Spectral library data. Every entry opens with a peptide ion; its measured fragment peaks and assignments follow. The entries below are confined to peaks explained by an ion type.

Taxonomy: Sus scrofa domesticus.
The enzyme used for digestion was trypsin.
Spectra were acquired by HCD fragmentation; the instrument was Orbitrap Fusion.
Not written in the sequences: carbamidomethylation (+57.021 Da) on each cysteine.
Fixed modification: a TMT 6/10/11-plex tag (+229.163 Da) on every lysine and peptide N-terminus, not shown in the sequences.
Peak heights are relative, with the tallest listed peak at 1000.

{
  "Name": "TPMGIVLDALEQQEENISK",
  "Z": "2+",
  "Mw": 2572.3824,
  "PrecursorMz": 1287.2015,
  "peak_list": [[230.170,1000,"tag ion"],[303.222,141,"a1"],[328.187,86,"int(VLD)"],[331.217,370,"b1"],[376.275,622,"y1"],[399.206,103,"int(PMGI)"],[463.307,406,"y2"],[559.311,159,"b3"],[616.331,131,"b4"],[690.433,135,"y4"],[701.424,88,"a5"],[729.415,244,"b5"],[828.480,138,"b6"],[1056.592,150,"b8"],[1127.635,96,"b9"]]
}
Confidence in the match: very strong

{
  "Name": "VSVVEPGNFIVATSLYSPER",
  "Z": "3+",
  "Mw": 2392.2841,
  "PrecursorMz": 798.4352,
  "peak_list": [[102.055,56,"immonium E"],[120.081,369,"immonium F"],[136.076,143,"immonium Y"],[155.081,57,"int(PG)"],[175.119,201,"y1"],[201.123,56,"int(SL)"],[227.102,52,"int(EP)"],[230.170,335,"tag ion"],[269.124,377,"int(PGN)"],[329.238,56,"b1"],[384.187,143,"y3-NH3"],[401.214,96,"y3"],[416.193,131,"int(PGNF)"],[416.270,75,"b2"],[487.344,44,"a3"],[488.246,170,"y4"],[515.339,185,"b3"],[614.407,263,"b4"],[651.309,202,"y5"],[715.454,53,"a5"],[743.449,1000,"b5"],[764.394,96,"y6"],[851.425,149,"y7"],[897.522,78,"b7"],[952.471,199,"y8"],[994.540,50,"b8-NH3"],[1011.565,260,"b8"],[1023.508,235,"y9"],[1122.575,279,"y10"],[1158.634,130,"b9"],[1235.658,49,"y11"],[1236.660,52,"y11 isotope"]]
}
Confidence in the match: very strong

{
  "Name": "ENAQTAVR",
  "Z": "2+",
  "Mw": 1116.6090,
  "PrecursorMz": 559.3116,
  "peak_list": [[158.092,169,"y1-NH3"],[173.092,52,"int(TA)"],[175.119,1000,"y1"],[230.170,556,"tag ion"],[257.160,165,"y2-NH3"],[274.187,88,"y2"],[328.198,83,"y3-NH3"],[331.218,146,"a1"],[345.224,112,"y3"],[359.213,205,"b1"],[446.271,64,"y4"],[473.255,286,"b2"],[516.298,76,"a3"],[544.292,348,"b3"],[550.306,111,"precursor-H2O++"],[550.800,138,"precursor-NH3++"],[644.355,94,"a4"],[645.365,152,"y6"],[672.351,454,"b4"],[742.384,65,"y7-NH3"],[745.403,62,"a5"],[755.386,189,"b5-H2O"],[759.409,396,"y7"],[773.398,399,"b5"],[826.424,121,"b6-H2O"],[844.433,594,"b6"]]
}
Confidence in the match: very strong